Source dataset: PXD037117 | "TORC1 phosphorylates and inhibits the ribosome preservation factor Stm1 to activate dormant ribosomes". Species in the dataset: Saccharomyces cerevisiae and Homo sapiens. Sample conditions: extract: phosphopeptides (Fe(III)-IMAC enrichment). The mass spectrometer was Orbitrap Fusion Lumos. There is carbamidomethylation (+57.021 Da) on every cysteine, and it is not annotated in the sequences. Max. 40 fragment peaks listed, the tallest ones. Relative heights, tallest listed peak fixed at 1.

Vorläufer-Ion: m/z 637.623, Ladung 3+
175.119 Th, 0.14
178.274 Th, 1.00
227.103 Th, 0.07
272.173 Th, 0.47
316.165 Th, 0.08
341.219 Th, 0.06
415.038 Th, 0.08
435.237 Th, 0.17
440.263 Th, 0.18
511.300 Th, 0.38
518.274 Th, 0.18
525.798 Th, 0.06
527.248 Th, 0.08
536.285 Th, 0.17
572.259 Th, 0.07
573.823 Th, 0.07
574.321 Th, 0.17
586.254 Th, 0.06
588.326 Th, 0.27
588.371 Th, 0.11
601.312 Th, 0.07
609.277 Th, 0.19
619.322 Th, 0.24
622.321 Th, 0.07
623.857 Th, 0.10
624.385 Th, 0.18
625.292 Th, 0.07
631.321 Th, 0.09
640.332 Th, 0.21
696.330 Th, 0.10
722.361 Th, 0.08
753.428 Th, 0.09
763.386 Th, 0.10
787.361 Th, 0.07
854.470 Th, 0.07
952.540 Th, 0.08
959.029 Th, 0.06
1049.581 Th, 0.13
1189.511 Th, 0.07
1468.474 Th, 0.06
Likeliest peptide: TPQEAIM(ox)DGTEIAVS(ph)PR (prob. 0.99)
Modified residues: oxidation on M7 and phosphorylation on S15 | Calculated monoisotopic mass: 1909.8493 Da | Matched intensity: 38% | Bonds covered: 7 of 16 | Precursor neutral mass: 1909.847 Da | Residues whose order the peaks leave open: T1-A5, D8-E11, A13-S15
Fragment matches: 175.119: y1+, 272.173: y2+, 440.263: y4-H3PO4+, 511.300: y5-H3PO4+, 527.248: b5+, 609.277: y5+, 622.321: b6-H2O+, 624.385: y6-H3PO4+, 640.332: b6+, 722.361: y6+, 753.428: y7-H3PO4+, 787.361: b7+, 854.470: y8-H3PO4+, 1189.511: b11+